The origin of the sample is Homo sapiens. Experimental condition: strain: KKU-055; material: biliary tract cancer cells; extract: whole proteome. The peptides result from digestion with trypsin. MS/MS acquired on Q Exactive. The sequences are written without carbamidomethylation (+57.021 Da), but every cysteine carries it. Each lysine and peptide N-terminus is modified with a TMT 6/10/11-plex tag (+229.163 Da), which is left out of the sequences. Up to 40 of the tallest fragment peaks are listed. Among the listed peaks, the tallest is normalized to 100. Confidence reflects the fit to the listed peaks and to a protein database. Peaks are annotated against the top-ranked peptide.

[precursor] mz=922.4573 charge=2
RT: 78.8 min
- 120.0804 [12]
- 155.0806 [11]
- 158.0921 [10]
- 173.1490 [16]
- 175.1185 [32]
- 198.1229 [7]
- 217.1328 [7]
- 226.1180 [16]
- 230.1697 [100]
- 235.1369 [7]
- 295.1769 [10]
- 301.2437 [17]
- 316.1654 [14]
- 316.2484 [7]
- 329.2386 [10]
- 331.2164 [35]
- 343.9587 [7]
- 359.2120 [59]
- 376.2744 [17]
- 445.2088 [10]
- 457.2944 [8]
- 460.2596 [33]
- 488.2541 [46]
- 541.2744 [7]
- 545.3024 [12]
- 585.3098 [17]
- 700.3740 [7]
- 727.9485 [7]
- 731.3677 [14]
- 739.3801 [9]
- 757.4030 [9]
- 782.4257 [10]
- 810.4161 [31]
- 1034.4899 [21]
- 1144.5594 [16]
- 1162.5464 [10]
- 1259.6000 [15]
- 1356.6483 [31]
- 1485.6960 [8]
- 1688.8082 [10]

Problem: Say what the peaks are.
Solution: immonium F 120.0804; internal-PG 155.0806; y1-NH3 158.0921; y1 175.1185; internal-PGA 226.1180; cleaved tag 230.1697; internal-APF 316.1654; a1 331.2164; b1 359.2120; internal-PFAE 445.2088; a2 460.2596; b2 488.2541; internal-PGAPFA 541.2744; b3 585.3098; b5 739.3801; a6 782.4257; b6 810.4161; y9 1034.4899; y11 1162.5464; y12 1259.6000; y13 1356.6483; y14 1485.6960

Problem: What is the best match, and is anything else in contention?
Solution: EEPPGAPFAENTAER (confidence 99%)

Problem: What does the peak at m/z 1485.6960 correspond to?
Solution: mz=1485.6960; ion=y14; description=the last 14 residues (EPPGAPFAENTAER), charge 1+

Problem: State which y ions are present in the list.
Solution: y1, y9, y11, y12, y13 and y14.

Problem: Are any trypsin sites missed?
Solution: It has none.

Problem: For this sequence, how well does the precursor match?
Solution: Since the calculated m/z is 922.4548, the error works out to +2.7 ppm.